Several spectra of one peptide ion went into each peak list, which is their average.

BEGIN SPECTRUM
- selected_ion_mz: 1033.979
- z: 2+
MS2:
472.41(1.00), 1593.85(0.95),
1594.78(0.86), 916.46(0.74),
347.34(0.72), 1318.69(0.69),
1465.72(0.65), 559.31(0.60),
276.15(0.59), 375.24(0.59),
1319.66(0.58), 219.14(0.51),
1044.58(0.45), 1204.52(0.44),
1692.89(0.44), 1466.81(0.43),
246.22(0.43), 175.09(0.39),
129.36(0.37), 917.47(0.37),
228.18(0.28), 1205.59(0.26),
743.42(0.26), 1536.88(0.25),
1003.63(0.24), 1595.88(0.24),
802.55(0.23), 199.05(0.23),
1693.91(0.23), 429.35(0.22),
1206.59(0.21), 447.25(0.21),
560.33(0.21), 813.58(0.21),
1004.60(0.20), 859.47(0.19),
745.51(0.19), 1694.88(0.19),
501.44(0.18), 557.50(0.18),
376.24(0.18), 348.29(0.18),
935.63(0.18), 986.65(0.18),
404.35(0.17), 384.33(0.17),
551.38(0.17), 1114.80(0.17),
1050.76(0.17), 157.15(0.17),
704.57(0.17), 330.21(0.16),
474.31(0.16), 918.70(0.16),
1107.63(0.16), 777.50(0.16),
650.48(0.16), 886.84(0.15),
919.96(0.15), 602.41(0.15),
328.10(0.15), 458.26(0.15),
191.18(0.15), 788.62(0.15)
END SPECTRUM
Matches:
1) FAGVVGAFNC[+57.0215]QGGGWSPEAR	99%
Share of listed intensity explained: 70%; Backbone bonds with an ion: 17 of 19
Identified fragments: [(175.09, "y1"), (246.22, "y2"), (472.41, "y4"), (559.31, "y5"), (745.51, "y6"), (802.55, "y7"), (859.47, "y8"), (916.46, "y9"), (1044.58, "y10"), (1204.52, "y11"), (1318.69, "y12"), (1465.72, "y13"), (1536.88, "y14"), (1593.85, "y15"), (1692.89, "y16"), (219.14, "b2"), (276.15, "b3"), (474.31, "b5"), (602.41, "b7"), (157.15, "y1-H2O"), (228.18, "y2-H2O"), (788.62, "y15-H2O++"), (191.18, "a2"), (347.34, "a4"), (375.24, "y3 or b4"), (560.33, "y5 13C"), (917.47, "y9 13C"), (1205.59, "y11 13C"), (1319.66, "y12 13C"), (1466.81, "y13 13C"), (1594.78, "y15 13C"), (1693.91, "y16 13C")]

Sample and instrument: Sample species: Zea mays. MS/MS fragmentation: HCD. Fragments were measured at unit resolution, so match them within 0.5 m/z.